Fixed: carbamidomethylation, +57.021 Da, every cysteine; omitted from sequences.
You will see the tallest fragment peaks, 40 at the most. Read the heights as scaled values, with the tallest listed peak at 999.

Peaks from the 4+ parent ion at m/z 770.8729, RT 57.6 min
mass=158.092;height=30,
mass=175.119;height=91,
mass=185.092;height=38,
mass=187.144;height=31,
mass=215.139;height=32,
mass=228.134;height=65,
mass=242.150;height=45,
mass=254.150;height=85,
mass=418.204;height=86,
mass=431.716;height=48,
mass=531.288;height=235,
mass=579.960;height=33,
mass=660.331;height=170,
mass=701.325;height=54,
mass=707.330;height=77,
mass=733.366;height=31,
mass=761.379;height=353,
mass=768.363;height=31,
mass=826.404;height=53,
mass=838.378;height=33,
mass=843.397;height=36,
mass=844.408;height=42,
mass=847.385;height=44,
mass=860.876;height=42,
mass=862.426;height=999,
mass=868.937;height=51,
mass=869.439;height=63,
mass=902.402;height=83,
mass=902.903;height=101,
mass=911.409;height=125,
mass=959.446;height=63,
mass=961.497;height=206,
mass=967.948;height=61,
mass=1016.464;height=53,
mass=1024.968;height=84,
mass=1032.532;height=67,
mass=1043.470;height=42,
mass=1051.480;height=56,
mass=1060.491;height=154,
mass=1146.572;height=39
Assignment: GTLQTM(ox)MAENIRDNTELNAVTTELQDR
ID confidence: low
Alternatives: GTLQTMM(ox)AENIRDNTELNAVTTELQDR, low
Protein's organism: Caenorhabditis elegans; Neutral mass: 3079.462 Da
Explained peaks for the first candidate:
158.092  y1-NH3
175.119  y1
187.144  internal TL-CO
215.139  internal TL
228.134  internal NI
242.150  internal LQ
254.150  b3-H2O
418.204  y3
431.716  y7 2+
531.288  y4
660.331  y5
761.379  y6
838.378  b15-NH3 2+
844.408  y7-H2O
862.426  y7
902.402  b16-H2O 2+
902.903  b16-NH3 2+
911.409  b16 2+
959.446  b17-NH3 2+
961.497  y8
967.948  b17 2+
1016.464  b18-NH3 2+
1024.968  b18 2+
1032.532  y9
1051.480  b19-H2O 2+
1060.491  b19 2+
1146.572  y10

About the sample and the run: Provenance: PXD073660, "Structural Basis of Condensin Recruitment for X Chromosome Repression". The sample analysed here came from Caenorhabditis elegans. Sample conditions: treatment: BS3 cross-linking; dose: 0.5 mM BS3; extract: in-gel trypsin digest of cross-linked bands. Proteolysis: trypsin. The mass spectrometer used for acquisition was Orbitrap Ascend.